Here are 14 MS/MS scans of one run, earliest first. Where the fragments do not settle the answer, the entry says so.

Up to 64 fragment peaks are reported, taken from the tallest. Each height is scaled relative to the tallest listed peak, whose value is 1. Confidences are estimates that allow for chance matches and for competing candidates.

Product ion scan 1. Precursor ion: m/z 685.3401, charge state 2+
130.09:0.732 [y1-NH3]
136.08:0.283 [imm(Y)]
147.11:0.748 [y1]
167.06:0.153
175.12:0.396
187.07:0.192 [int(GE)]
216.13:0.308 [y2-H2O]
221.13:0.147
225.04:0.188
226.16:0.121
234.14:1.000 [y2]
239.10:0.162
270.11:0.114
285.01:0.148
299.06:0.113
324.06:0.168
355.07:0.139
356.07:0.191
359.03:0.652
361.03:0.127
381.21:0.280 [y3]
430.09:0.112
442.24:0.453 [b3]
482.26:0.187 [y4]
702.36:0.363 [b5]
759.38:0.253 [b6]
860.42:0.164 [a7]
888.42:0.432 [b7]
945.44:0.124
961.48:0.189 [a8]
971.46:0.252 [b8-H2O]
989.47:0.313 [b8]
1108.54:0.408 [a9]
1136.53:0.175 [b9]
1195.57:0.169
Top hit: [+57.0215]-RVEPYGETFSK
Reliability: 60%
Other contenders: RVE[+57.0215]PYGETFSK (10%)
These differ only in where the modification sits.
Observed mass: 1368.666 Da

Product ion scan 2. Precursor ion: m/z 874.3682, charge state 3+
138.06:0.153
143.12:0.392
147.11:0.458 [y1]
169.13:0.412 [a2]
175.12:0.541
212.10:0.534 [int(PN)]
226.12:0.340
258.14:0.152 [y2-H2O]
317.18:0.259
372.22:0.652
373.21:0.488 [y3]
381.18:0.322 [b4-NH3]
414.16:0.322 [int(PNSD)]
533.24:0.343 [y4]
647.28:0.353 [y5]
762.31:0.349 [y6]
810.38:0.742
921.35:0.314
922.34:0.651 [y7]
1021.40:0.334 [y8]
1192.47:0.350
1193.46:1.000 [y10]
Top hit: VPNSDQKDSDGDGIGDVC[+57.0215]DNC[+57.0215]PQ[+0.9840]K
Reliability: 80%
Other contenders: VPNSDQKDSDGDGIGDVC[+57.0215]DN[+0.9840]C[+57.0215]PQK (5%)
These differ only in where the modification sits.
From protein: Cartilage oligomeric matrix protein (COMP, F6U3D3) | Taxon: Equus caballus | Observed mass: 2620.083 Da

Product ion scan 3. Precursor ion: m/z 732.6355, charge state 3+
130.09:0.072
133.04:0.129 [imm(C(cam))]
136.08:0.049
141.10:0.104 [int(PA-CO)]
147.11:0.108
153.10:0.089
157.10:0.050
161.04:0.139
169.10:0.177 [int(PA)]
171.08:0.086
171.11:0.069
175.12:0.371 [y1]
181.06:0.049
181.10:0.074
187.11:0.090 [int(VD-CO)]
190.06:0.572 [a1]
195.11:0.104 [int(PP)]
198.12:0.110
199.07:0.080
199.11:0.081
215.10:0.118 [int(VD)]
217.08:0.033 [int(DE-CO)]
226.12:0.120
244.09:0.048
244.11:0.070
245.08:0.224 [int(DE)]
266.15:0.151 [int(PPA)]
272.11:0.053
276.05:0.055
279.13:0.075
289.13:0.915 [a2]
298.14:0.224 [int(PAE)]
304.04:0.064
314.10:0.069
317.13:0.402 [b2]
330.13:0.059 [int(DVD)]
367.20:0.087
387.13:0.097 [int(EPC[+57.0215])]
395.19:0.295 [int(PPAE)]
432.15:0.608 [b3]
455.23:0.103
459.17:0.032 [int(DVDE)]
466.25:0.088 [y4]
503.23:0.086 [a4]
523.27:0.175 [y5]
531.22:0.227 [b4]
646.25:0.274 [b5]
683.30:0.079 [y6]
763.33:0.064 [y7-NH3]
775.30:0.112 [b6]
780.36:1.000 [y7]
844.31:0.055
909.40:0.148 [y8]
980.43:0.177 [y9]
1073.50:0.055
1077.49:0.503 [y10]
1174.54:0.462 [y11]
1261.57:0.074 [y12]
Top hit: [+57.0215]-C[+57.0215]VDVDEC[+57.0215]SPPAEPC[+57.0215]GPGHR
Reliability: 75%
Other contenders: none in contention
Observed mass: 2194.885 Da

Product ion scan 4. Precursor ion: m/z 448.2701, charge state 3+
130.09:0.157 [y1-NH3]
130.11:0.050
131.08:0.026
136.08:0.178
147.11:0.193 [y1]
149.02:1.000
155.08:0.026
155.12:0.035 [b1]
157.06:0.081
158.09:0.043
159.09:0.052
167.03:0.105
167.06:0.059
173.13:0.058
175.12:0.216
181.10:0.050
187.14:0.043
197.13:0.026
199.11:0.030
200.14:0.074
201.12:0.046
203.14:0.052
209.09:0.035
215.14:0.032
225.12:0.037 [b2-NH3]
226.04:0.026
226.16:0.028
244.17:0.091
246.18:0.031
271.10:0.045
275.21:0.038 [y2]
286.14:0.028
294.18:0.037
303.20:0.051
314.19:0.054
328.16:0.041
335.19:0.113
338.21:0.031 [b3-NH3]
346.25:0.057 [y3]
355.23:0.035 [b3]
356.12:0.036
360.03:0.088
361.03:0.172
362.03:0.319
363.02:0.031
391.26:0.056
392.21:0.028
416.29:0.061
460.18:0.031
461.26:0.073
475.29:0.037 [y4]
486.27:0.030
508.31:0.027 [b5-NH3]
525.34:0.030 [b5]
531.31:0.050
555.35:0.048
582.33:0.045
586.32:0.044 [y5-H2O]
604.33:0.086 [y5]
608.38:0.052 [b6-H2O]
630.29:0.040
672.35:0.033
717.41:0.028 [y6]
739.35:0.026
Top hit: [+26.0157]-KSLLGTLEEAKK
Reliability: 90%
Other contenders: none in contention
Cleavages seen: 9 of 11 | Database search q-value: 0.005 | From protein: Clusterin (CLU, Q29482) | Taxon: Equus caballus | Observed mass: 1341.788 Da | Stretches of unproven order: S2-L3, L4-G5

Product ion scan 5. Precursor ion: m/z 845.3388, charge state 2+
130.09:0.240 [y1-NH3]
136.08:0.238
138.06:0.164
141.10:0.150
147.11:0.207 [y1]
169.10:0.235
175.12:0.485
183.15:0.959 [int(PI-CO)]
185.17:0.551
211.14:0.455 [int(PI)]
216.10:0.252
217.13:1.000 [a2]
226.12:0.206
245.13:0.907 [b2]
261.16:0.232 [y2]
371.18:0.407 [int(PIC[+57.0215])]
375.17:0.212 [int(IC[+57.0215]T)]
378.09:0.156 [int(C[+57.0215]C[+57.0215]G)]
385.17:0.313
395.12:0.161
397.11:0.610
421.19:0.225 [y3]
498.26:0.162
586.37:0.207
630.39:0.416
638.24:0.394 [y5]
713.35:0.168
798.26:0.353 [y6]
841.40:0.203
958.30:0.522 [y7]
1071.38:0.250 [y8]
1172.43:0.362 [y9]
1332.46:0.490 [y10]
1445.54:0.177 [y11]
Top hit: FPIC[+57.0215]TLC[+57.0215]C[+57.0215]GC[+57.0215]C[+57.0215]NK
Reliability: 99%
Other contenders: none in contention
Chemical formula: C67H108N20O21S5 | Cleavages seen: 10 of 12 | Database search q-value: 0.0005 | Observed mass: 1688.663 Da | Termini: one end was not made by the enzyme | Stretches of unproven order: F1-P2, G9-C10

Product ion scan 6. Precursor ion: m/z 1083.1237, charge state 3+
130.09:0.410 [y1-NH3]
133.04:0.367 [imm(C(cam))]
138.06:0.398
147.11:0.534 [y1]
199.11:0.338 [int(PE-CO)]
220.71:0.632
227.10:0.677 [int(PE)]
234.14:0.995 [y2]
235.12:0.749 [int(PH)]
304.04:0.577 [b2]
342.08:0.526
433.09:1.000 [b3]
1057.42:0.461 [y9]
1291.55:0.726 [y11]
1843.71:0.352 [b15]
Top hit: C[+39.9949]C[+57.0215]ELPALRDEETC[+57.0215]PELPHSC[+57.0215]SC[+57.0215]SEISK
Reliability: 40%
Other contenders: none in contention
Observed mass: 3246.349 Da

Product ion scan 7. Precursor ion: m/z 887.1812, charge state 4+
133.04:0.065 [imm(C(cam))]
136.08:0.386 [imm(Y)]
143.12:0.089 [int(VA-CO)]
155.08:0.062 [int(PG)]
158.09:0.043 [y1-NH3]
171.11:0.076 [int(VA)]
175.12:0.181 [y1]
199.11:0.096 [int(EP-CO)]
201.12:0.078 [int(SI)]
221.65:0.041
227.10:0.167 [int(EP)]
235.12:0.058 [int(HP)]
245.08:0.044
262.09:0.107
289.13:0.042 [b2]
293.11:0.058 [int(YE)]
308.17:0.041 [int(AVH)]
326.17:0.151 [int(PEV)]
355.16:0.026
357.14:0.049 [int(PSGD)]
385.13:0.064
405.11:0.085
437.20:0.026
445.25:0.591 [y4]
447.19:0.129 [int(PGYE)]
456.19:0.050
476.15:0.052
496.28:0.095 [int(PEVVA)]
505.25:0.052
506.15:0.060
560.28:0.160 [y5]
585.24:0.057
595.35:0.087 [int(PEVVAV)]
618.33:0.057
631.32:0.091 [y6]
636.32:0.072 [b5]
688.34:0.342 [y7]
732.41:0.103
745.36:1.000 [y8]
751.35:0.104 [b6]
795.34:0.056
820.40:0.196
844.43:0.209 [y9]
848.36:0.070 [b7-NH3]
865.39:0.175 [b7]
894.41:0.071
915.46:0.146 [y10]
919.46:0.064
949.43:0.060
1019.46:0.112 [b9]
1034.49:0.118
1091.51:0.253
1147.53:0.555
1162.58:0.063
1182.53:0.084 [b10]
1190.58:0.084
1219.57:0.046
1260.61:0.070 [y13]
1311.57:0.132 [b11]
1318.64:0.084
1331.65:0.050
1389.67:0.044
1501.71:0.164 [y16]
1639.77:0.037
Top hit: KC[+57.0215]FSIDNPGYEPEVVAVHPSGDMVAVGGADGNVR via the M+2 peak
Reliability: 90%
Other contenders: none in contention
Chemical formula: C152H235N43O51S2 | Cleavages seen: 17 of 33 | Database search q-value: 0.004 | From protein: WD repeat-containing protein 1 (WDR1, F6Z8W0) | Taxon: Equus caballus | Observed mass: 3544.696 Da (M+2 peak) | Stretches of unproven order: K1-C2, F3-I5, P8-G9, P12-H18, P19-G21, D22-V24, G31-V33

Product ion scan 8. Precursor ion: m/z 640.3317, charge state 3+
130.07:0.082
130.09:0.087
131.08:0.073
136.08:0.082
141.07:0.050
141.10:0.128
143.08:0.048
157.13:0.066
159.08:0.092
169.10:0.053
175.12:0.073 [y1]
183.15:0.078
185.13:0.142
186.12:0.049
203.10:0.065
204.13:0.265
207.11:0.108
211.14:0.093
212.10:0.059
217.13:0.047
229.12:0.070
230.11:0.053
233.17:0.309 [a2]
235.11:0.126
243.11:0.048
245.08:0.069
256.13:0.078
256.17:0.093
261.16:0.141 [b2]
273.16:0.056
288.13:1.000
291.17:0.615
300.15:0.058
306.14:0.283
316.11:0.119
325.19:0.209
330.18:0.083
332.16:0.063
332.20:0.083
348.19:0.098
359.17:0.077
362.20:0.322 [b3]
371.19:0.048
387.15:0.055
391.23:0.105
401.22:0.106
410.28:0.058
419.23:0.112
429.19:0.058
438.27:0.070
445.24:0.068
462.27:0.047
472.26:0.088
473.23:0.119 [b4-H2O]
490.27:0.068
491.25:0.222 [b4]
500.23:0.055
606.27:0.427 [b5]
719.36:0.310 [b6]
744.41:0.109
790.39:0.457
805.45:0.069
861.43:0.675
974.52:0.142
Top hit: IFTEDLPEVESLPRDR via the M+3 peak
Reliability: 30%
Other contenders: none in contention
Observed mass: 1917.973 Da (M+3 peak)

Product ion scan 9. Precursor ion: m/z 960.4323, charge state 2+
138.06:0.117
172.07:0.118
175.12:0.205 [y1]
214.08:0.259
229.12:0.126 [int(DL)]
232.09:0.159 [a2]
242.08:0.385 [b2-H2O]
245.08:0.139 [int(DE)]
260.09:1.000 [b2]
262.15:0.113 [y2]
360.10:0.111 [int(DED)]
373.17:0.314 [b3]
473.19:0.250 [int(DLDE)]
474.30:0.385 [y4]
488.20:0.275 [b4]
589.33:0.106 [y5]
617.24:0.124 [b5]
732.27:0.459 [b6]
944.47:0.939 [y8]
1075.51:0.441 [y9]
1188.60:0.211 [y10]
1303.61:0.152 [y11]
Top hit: [+57.0215]-SDLDEDIMPEEDIVSR
Reliability: 75%
Other contenders: none in contention
Observed mass: 1918.850 Da

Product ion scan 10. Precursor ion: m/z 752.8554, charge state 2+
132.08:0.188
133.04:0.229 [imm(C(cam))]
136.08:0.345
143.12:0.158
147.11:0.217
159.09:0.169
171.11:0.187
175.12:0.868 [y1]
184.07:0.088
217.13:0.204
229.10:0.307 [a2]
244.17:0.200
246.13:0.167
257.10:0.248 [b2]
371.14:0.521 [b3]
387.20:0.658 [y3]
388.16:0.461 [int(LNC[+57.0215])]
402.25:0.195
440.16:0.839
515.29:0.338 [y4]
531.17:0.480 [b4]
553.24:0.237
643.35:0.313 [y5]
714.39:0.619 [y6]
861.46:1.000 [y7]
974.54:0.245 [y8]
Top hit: C[+39.9949]LNC[+57.0215]IFAQKPDR
Reliability: 75%
Other contenders: none in contention
Observed mass: 1503.696 Da

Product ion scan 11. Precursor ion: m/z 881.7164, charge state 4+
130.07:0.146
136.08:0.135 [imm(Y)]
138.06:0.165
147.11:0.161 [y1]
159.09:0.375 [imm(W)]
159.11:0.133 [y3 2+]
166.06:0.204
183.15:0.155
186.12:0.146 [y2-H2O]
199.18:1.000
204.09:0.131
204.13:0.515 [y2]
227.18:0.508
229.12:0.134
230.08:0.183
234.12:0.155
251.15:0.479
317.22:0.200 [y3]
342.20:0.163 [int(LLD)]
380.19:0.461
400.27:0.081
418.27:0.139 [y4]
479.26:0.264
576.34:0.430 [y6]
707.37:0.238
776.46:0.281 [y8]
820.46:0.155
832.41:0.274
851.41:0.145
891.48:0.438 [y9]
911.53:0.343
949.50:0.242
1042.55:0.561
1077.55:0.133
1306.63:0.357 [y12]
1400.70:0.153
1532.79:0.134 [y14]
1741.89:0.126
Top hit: EYVAQFEASALGKQLNLKLLDNWDSLGTTLGK via the M+1 peak
Reliability: 45%
Other contenders: EYVAQFEASALGKQLN[+0.9840]LKLLDNWDSLGTTLGK (30%); EYVAQ[+0.9840]FEASALGKQLNLKLLDNWDSLGTTLGK (5%); EYVAQFEASALGKQ[+0.9840]LNLKLLDNWDSLGTTLGK (5%)
Either deamidation, or the instrument picked a heavier isotope.
From protein: Apolipoprotein A-I (APOA1, A0A9L0RR06) | Taxon: Equus caballus | Observed mass: 3522.836 Da (M+1 peak)

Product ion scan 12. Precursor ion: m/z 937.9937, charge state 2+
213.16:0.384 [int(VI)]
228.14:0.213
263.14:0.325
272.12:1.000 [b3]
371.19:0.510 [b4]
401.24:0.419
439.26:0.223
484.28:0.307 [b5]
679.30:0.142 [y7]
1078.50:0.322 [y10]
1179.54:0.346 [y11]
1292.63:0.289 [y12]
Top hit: GDVVIVLTGWRPGSGFTN
Reliability: 90%
Other contenders: none in contention
Chemical formula: C85H131N23O25 | Cleavages seen: 7 of 17 | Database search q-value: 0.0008 | From protein: Pyruvate kinase (PKM, A0A3Q2I196) | Taxon: Equus caballus | Observed mass: 1873.973 Da | Termini: one end was not made by the enzyme | Stretches of unproven order: G1-V3, G9-R11, P12-N18

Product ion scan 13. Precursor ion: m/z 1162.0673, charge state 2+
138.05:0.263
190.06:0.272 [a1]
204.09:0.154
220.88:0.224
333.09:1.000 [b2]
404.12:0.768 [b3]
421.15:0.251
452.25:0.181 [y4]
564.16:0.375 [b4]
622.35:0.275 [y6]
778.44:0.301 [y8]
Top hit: [+57.0215]-C[+57.0215]DAC[+57.0215]PVGFSGPVLQGVGISFAK
Reliability: 40%
Other contenders: none in contention
Observed mass: 2322.120 Da

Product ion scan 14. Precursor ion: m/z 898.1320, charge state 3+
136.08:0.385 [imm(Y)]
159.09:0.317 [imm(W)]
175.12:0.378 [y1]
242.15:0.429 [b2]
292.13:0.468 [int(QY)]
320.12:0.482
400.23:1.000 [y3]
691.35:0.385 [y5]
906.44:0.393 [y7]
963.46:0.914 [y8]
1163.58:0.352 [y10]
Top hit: IQWENNGQVFSLLSLGSQYQPQR
Reliability: 90%
Other contenders: none in contention
Chemical formula: C120H182N34O37 | Cleavages seen: 7 of 22 | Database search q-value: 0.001 | From protein: Lysyl oxidase homolog (LOX, A0A3Q2H482) | Taxon: Equus caballus | Observed mass: 2691.374 Da | Stretches of unproven order: I1-Q2, W3-L13, S14-L15, S17-Q18, Y19-Q20, P21-Q22

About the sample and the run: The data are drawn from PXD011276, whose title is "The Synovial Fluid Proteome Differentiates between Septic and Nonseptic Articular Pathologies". Sample origin: Equus caballus. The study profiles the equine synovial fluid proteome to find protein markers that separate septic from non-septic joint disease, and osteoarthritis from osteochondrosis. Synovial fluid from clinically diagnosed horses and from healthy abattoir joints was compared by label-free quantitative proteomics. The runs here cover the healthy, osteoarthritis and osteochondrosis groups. Sample conditions: material: synovial fluid; health: healthy; collection: post mortem, abattoir; extract: ProteoMiner low-abundance protein enrichment, on-bead tryptic digest. Protease: trypsin. Analysis was carried out on Q Exactive.